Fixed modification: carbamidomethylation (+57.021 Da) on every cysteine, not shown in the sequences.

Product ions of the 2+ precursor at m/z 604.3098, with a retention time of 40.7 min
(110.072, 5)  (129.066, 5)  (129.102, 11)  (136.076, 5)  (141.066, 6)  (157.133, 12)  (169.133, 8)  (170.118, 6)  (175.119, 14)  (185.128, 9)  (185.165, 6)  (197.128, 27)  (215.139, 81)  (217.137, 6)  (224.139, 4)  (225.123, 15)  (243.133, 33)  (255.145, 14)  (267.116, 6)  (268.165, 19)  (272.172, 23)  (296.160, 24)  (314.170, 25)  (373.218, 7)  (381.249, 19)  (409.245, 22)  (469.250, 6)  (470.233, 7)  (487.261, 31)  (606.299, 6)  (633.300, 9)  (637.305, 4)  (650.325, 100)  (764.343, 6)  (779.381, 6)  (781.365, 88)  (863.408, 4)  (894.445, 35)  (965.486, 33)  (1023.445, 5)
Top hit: ELALMYNTPR, very strong, 99%
Formula: C53H86N14O16S
Calculated monoisotopic mass: 1206.6067 Da
Precursor mass error: -1.4 ppm
Bonds covered: 8 of 9
Observed mass: 1206.605 Da
Order not fixed by the main ion series: E1-L2
Matched peaks:
(110.072, 5) [unassigned]  (129.066, 5) [unassigned]  (129.102, 11) [unassigned]  (136.076, 5) [imm. Y]  (141.066, 6) [unassigned]  (157.133, 12) [int(LA-28)]  (169.133, 8) [unassigned]  (170.118, 6) [unassigned]  (175.119, 14) [y1]  (185.128, 9) [int(LA)]  (185.165, 6) [unassigned]  (197.128, 27) [unassigned]  (215.139, 81) [a2]  (217.137, 6) [unassigned]  (224.139, 4) [unassigned]  (225.123, 15) [b2-18]  (243.133, 33) [b2]  (255.145, 14) [y2-17]  (267.116, 6) [unassigned]  (268.165, 19) [unassigned]  (272.172, 23) [y2]  (296.160, 24) [b3-18]  (314.170, 25) [b3]  (373.218, 7) [y3]  (381.249, 19) [unassigned]  (409.245, 22) [b4-18]  (469.250, 6) [y4-18]  (470.233, 7) [y4-17]  (487.261, 31) [y4]  (606.299, 6) [unassigned]  (633.300, 9) [y5-17]  (637.305, 4) [unassigned]  (650.325, 100) [y5]  (764.343, 6) [y6-17]  (779.381, 6) [unassigned]  (781.365, 88) [y6]  (863.408, 4) [unassigned]  (894.445, 35) [y7]  (965.486, 33) [y8]  (1023.445, 5) [unassigned]

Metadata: The sample material stems from Homo sapiens. Peptide fragmentation: HCD.